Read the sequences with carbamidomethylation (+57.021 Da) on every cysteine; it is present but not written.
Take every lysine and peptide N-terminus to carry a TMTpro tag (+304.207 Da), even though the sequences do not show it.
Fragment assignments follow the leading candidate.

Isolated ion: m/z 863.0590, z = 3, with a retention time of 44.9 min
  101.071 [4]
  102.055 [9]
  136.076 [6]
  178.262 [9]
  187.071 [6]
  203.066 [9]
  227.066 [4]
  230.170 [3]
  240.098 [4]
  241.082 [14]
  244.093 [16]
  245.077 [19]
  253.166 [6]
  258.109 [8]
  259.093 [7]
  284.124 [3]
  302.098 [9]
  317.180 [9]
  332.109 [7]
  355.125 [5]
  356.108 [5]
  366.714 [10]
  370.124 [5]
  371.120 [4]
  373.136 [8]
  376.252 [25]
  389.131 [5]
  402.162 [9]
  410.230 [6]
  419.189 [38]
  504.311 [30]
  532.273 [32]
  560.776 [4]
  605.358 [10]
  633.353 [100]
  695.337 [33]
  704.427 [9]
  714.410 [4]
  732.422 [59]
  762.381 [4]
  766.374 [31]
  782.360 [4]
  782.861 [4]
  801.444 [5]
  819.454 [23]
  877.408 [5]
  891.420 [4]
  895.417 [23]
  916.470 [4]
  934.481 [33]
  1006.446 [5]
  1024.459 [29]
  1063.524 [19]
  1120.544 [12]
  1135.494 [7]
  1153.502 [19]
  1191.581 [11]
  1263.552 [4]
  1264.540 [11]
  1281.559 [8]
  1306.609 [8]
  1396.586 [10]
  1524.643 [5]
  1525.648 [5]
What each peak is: 101.071 [imm(Q)]; 102.055 [imm(E)]; 136.076 [imm(Y)]; 187.071 [int(EG)]; 203.066 [int(SD)]; 240.098 [int(QE-H2O)]; 241.082 [int(EE-H2O)]; 244.093 [int(DQ)]; 245.077 [y2-H2O]; 258.109 [int(QE)]; 259.093 [int(EE)]; 302.098 [int(DEG)]; 332.109 [int(SDE)]; 355.125 [int(DQE-H2O)]; 373.136 [int(DQE)]; 376.252 [b1]; 389.131 [int(SDEG)]; 402.162 [y3-NH3]; 419.189 [y3]; 504.311 [b2]; 532.273 [y4]; 605.358 [a3]; 633.353 [b3]; 695.337 [y5]; 704.427 [a4]; 714.410 [b4-H2O]; 732.422 [b4]; 766.374 [y6]; 801.444 [b5-H2O]; 819.454 [b5]; 877.408 [y7-H2O]; 895.417 [y7]; 916.470 [b6-H2O]; 934.481 [b6]; 1006.446 [y8-H2O]; 1024.459 [y8]; 1063.524 [b7]; 1120.544 [b8]; 1135.494 [y9-H2O]; 1153.502 [y9]; 1191.581 [b9]; 1263.552 [y10-H2O]; 1264.540 [y10-NH3]; 1281.559 [y10]; 1306.609 [b10]; 1396.586 [y11]; 1524.643 [y13]; 1525.648 [y13 M+1]
ID: AQEVSDEGADQEEEAYLRED, probability 0.99
Molecular formula: C100[13C]7H164N26[15N]2O46
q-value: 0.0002
Protein: Diablo IAP-binding mitochondrial protein (Diablo, Q9JIQ3)
Position in protein: 218-237
Taxon: Mus musculus
Neutral mass: 2586.155 Da

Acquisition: The sample derives from Mus musculus. Recorded for this sample: material: heart. Peptides were produced with trypsin as the protease. The peptide ions were fragmented by HCD; the mass spectrometer was Orbitrap Fusion Lumos.